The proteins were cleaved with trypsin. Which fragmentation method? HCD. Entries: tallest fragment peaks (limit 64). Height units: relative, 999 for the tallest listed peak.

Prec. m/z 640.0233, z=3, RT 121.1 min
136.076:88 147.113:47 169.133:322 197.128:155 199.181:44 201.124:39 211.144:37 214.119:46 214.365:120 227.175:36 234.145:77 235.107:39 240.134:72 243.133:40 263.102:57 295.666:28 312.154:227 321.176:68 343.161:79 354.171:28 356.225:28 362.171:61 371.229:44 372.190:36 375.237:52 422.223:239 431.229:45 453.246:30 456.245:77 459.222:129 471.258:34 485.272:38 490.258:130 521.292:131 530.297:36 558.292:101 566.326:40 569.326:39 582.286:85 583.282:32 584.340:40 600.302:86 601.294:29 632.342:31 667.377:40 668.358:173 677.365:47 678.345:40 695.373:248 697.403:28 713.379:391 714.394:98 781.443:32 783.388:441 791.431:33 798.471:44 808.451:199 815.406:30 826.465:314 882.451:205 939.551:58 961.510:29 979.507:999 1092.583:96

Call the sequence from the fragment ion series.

Charge 3+ and m/z 640.0233 put the neutral mass of the precursor at 1917.048 Da.

y series read C-terminus first; origin at water plus a proton (19.018):
y1 147.113: +128.095 = K
y2 234.145: +87.032 = S
y3 321.176: +87.031 = S
y4 422.223: +101.047 = T
y5 521.292: +99.069 = V
y6 668.358: +147.066 = F
y7 783.388: +115.030 = D
y8 882.451: +99.063 = V
y9 979.507: +97.056 = P
y10 1092.583: +113.076 = L/I
From the final y ion to the full peptide (MH+): 825.47 = a gap (residues unknown)

b series, read from the N-terminus, beginning at a proton (1.007):
b ion 372.190: +371.183 = a gap (residues unknown)
b ion 471.258: +99.068 = V
b ion 600.302: +129.044 = E
b ion 713.379: +113.077 = L/I
b ion 826.465: +113.086 = L/I
b ion 939.551: +113.086 = L/I

Result: [gap 371.183]VELLLPVDFVTSSK, incomplete where a mass is shown. I and L are not distinguished.

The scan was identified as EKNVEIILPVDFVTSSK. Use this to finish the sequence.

EKN weighs 371.180, for the gap of 371.183.
The peptide's calculated mass is 1917.046 Da.

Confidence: 0.99
Fragment assignments: y1 147.11 | PV-28 internal 169.13 | PV internal 197.13 | II-28 internal 199.18 | VT internal 201.12 | LP internal 211.14 | NV internal 214.12 | II internal 227.18 | y2 234.15 | DF-28 internal 235.11 | b2-18 240.13 | EI internal 243.13 | DF internal 263.10 | PVD internal 312.15 | y3 321.18 | NVE internal 343.16 | b3-18 354.17 | VDF internal 362.17 | b3 372.19 | y4 422.22 | b4-18 453.25 | NVEI internal 456.25 | PVDF internal 459.22 | b4 471.26 | y9(2+) 490.26 | y5 521.29 | PVDFV internal 558.29 | b5-18 582.29 | b5 600.30 | y6 668.36 | b6-18 695.37 | b6 713.38 | y7 783.39 | a7 798.47 | b7-18 808.45 | b7 826.47 | y8 882.45 | b8 939.55 | y9 979.51 | y10 1092.58